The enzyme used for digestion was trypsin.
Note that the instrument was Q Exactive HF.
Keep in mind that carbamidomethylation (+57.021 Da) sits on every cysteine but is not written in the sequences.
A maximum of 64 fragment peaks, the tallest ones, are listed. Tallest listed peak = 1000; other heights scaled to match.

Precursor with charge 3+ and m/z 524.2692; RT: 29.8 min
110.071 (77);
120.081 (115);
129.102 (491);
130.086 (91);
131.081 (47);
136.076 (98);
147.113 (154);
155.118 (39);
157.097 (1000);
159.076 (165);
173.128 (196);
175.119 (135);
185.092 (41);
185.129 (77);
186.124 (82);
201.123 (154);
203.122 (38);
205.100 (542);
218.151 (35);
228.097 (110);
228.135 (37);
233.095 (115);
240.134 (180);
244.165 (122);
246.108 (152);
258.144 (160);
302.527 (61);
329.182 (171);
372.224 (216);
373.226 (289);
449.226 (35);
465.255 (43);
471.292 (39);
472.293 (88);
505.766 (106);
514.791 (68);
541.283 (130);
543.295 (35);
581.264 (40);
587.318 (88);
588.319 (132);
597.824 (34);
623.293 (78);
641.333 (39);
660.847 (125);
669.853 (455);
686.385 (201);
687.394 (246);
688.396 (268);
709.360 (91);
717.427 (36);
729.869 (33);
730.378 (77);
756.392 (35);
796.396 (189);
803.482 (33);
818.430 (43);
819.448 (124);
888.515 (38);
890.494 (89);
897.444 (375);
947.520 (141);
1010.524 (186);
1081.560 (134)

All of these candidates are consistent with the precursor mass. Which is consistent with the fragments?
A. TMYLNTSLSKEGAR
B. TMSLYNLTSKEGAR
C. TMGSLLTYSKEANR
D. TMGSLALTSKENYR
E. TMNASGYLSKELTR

The peptide is TMGSLALTSKENYR (D).

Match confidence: very high
Marked peaks: 136.076 [imm(Y)] | 175.119 [y1] | 205.100 [a2] | 233.095 [b2] | 240.134 [GSL-H2O internal] | 258.144 [GSL internal] | 329.182 [GSLA internal] | 449.226 [y7++] | 505.766 [y8++] | 541.283 [y9++] | 581.264 [y4] | 597.824 [y10++] | 641.333 [y11++] | 660.847 [y12-H2O++] | 669.853 [y12++] | 709.360 [y5] | 796.396 [y6] | 897.444 [y7] | 1010.524 [y8] | 1081.560 [y9]